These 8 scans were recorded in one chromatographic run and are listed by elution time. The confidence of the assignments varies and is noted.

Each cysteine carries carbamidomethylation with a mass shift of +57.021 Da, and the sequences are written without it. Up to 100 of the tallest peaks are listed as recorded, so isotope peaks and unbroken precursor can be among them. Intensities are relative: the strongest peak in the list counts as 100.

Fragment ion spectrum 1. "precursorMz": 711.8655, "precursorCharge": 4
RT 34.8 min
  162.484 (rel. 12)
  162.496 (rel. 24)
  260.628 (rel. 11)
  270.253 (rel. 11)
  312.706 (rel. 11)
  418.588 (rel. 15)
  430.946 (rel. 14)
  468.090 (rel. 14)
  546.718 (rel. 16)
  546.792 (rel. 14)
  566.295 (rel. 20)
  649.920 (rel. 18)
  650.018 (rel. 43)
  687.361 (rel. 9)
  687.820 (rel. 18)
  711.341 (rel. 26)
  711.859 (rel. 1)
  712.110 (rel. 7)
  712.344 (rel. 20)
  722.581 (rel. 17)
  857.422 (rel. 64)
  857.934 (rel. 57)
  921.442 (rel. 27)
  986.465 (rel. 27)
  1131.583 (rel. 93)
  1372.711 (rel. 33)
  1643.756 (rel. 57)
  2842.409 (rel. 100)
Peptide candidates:
1. AAADATKVEEKPSSVTQPLVDSSKEEK	uncertain, 60%
2. other	uncertain, 40%
Peaks accounted for:
mz,ion
566.295,y_10^2
711.859,precursor^4
857.422,b_9
921.442,y_8
986.465,b_10
1131.583,y_10

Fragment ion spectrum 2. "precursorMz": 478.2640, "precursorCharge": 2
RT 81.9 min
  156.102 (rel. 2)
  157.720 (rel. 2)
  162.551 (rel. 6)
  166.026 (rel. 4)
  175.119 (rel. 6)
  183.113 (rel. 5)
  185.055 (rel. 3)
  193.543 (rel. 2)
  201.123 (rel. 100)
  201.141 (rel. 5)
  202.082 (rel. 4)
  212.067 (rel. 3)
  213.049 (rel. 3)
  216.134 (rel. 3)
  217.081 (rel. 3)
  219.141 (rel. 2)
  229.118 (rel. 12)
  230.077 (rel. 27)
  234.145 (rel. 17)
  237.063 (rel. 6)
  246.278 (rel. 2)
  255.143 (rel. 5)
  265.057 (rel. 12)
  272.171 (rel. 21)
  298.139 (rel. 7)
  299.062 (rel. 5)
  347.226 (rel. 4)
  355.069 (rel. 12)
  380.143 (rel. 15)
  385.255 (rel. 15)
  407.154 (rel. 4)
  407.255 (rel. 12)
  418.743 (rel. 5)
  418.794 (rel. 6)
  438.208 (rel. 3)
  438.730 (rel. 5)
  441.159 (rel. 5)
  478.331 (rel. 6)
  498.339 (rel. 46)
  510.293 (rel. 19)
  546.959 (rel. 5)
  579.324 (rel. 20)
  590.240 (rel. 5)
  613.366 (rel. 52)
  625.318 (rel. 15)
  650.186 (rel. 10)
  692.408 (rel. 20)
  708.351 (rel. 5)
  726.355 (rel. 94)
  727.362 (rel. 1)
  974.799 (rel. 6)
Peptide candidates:
1. DNLDLLPR	secure, 98%
Theoretical neutral mass: 954.5134 Da
Peaks accounted for:
mz,ion
175.119,y_1
202.082,a_2
212.067,b_2-H2O
213.049,b_2-NH3
230.077,b_2
255.143,y_2-NH3
272.171,y_2
385.255,y_3
441.159,b_4-NH3
498.339,y_4
613.366,y_5

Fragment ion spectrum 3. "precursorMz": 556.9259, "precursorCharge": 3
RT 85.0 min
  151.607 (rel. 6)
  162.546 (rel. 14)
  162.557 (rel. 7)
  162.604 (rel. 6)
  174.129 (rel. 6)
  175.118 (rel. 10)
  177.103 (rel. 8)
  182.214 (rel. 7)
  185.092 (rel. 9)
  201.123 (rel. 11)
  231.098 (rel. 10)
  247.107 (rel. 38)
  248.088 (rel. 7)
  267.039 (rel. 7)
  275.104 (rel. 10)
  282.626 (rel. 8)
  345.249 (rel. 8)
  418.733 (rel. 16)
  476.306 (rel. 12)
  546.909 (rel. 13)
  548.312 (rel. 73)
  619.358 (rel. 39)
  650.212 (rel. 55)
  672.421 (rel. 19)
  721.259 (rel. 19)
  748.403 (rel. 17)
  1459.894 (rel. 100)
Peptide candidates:
1. S[Phospho]HSLTDLSEAPLYR	uncertain, 50%
2. SHS[Phospho]LTDLSEAPLYR	outside chance, 30%
3. SHSLT[Phospho]DLSEAPLYR	outside chance, 5%
The doubt is over which residue is modified.
Peaks accounted for under the best match:
mz,ion
175.118,y_1
548.312,y_4
619.358,y_5
721.259,b_6
748.403,y_6

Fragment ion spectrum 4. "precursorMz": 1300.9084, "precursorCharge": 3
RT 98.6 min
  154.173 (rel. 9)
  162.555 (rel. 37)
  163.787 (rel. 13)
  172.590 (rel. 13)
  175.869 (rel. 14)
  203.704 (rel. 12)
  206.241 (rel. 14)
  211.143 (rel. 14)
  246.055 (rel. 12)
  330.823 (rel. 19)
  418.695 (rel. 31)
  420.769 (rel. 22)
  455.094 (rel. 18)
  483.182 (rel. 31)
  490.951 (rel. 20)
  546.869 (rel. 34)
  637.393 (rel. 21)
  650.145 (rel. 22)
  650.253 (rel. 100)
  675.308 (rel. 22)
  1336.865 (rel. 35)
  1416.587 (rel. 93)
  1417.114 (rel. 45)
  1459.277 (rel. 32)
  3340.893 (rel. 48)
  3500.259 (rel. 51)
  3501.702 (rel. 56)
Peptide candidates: unidentified

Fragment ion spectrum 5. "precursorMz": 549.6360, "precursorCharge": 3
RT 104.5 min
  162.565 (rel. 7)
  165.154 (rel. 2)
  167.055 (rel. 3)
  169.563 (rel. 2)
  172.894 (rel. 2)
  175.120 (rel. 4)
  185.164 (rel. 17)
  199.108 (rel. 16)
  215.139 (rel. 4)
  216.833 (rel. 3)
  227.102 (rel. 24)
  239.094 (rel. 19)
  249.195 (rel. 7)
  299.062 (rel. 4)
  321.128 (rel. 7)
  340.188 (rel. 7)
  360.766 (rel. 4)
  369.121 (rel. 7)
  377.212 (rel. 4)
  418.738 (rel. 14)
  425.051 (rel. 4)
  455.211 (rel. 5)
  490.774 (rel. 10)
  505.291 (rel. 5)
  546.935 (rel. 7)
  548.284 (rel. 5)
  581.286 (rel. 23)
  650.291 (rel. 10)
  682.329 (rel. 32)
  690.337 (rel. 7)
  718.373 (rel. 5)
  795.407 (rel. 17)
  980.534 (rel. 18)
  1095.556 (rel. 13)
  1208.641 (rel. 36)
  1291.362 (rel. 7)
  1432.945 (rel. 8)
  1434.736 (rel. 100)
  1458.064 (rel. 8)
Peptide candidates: no confident match

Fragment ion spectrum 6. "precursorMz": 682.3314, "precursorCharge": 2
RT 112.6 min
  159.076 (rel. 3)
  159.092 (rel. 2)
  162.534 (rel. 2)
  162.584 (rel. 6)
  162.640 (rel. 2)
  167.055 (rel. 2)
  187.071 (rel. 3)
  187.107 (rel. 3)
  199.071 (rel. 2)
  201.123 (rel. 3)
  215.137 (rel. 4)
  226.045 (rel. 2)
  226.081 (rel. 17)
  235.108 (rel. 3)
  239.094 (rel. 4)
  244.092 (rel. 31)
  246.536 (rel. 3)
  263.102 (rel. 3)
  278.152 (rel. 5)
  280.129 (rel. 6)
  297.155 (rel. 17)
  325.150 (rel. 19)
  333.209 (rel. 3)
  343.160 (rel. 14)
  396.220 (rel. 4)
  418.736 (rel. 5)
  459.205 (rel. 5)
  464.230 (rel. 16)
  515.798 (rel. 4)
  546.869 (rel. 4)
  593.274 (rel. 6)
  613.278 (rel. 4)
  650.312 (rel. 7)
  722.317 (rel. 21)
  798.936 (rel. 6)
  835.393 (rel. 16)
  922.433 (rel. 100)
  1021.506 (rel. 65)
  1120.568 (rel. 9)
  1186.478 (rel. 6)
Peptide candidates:
1. ENVVGDSM[Oxidation]EVLR	uncertain, 50%
2. other	uncertain, 50%
Peaks accounted for:
mz,ion
226.081,b_2-H2O
244.092,b_2
325.150,b_3-H2O
343.160,b_3
922.433,y_8
1021.506,y_9
1120.568,y_10

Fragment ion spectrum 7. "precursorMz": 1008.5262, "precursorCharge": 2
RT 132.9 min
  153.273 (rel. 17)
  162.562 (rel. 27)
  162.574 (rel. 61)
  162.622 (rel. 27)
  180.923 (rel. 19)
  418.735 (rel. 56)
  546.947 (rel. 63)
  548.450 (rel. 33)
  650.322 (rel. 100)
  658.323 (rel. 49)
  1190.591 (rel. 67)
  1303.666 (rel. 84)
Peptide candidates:
1. GPLTSGTVIANFVTPMDAPK	uncertain, 60%
2. other	uncertain, 40%
Peaks accounted for:
mz,ion
658.323,y_6
1190.591,y_11
1303.666,y_12

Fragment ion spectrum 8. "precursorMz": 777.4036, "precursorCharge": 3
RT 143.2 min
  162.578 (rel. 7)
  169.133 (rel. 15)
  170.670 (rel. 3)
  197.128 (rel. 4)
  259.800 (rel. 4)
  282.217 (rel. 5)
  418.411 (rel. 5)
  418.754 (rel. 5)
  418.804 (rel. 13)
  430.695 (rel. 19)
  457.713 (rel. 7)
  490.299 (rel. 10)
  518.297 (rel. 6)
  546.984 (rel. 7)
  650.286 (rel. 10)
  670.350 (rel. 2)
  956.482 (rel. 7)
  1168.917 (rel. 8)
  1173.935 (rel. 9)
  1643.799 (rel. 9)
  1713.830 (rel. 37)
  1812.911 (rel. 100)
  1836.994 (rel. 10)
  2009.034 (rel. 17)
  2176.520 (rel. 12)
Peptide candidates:
1. [Gln->pyro-Glu]-QPLPVVMETASTDKSDLIFQK	uncertain, 60%
2. other	uncertain, 40%
Peaks accounted for:
mz,ion
169.133,PV-CO internal
197.128,PV internal
490.299,a_5
518.297,b_5
670.350,y_18^3
956.482,y_17^2
1713.830,y_15
1812.911,y_16
2009.034,y_18

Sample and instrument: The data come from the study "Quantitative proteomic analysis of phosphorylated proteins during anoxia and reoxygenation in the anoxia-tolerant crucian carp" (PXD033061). The analysed material came from Carassius carassius. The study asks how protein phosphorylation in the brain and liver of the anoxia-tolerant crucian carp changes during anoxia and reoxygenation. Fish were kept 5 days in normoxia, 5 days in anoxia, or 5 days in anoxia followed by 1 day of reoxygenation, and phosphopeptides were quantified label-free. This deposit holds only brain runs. Brain tissue lysed, acetone-precipitated, reduced, alkylated and trypsin-digested; phosphopeptides enriched on TiO2; nano-LC C18 50 cm, 180 min gradient; Q Exactive data-dependent top-10 HCD, label-free quantitation. The sample: material: brain; extract: phosphopeptides (TiO2 enrichment). Protease for the digest: trypsin. Instrument = Q Exactive.